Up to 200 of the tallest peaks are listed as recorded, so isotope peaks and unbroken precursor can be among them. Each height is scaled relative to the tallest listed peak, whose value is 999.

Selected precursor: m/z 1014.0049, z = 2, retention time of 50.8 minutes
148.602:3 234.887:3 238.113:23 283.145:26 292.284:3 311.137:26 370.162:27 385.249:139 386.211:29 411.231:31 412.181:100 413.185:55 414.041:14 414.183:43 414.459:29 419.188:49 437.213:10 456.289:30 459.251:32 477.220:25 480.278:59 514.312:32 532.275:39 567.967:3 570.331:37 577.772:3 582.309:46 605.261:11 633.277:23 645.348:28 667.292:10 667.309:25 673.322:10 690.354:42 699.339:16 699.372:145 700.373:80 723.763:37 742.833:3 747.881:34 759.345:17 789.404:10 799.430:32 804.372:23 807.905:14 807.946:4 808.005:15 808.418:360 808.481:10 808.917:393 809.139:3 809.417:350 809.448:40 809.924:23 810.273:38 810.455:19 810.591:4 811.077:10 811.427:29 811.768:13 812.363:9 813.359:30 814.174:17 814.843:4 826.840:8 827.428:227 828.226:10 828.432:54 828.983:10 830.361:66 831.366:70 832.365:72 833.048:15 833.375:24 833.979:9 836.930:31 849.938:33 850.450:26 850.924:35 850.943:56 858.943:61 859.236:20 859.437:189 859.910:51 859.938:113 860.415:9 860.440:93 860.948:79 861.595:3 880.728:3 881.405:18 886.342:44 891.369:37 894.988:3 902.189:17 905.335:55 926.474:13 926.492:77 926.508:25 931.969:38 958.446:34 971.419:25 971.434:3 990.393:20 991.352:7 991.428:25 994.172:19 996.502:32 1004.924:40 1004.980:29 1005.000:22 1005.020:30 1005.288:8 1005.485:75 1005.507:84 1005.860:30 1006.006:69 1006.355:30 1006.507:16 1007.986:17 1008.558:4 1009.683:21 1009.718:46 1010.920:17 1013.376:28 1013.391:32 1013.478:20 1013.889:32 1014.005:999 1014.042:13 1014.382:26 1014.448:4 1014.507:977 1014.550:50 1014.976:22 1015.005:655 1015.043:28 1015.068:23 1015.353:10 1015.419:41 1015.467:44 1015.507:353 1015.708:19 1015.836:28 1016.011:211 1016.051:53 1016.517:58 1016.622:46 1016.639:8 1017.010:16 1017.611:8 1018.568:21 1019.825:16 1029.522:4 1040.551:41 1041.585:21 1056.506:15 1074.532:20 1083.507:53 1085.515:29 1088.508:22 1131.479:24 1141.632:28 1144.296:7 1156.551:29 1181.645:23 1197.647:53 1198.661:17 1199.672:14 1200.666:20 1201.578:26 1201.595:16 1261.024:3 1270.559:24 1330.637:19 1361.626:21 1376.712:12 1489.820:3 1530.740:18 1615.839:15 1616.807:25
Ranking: {"FYTPTGYGTLVQEGGAPIR": "firm"}
PTMs: none
Error: -10.2 ppm
Share of listed intensity explained: 40%
Measured neutral mass: 2025.995 Da
Peak labels: 283.15 a2 | 311.14 b2 | 385.25 y3 | 412.18 b3 | 413.19 b3 M+1 | 419.19 int PTGY | 456.29 y4 | 570.33 y6 | 667.31 b6 | 699.37 y7 | 700.37 y7 M+1 | 808.42 y16++ | 808.92 y16++ M+1 | 809.42 y16++ M+2 | 809.92 y16++ M+3 | 812.36 b7-H2O | 827.43 y8 | 828.43 y8 M+1 | 830.36 b7 | 831.37 b7 M+1 | 832.37 b7 M+2 | 833.38 b7 M+3 | 849.94 y17-H2O++ | 858.94 y17++ | 926.51 y9 | 931.97 y18-NH3++ | 1005.00 parent-H2O++ | 1005.51 parent-NH3++ | 1006.01 parent-NH3++ M+1 | 1006.51 parent-NH3++ M+2 | 1014.01 parent++ | 1083.51 b10-H2O | 1197.65 y12 | 1198.66 y12 M+1 | 1199.67 y12 M+2 | 1200.67 y12 M+3 | 1615.84 y16

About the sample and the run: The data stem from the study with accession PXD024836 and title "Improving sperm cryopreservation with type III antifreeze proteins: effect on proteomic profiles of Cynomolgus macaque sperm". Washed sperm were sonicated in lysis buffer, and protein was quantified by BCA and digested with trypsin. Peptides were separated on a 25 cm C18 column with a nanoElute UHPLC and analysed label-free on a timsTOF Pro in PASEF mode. Experimental condition: organism: Macaca fascicularis; material: sperm. Digested with trypsin. MS instrument: timsTOF Pro.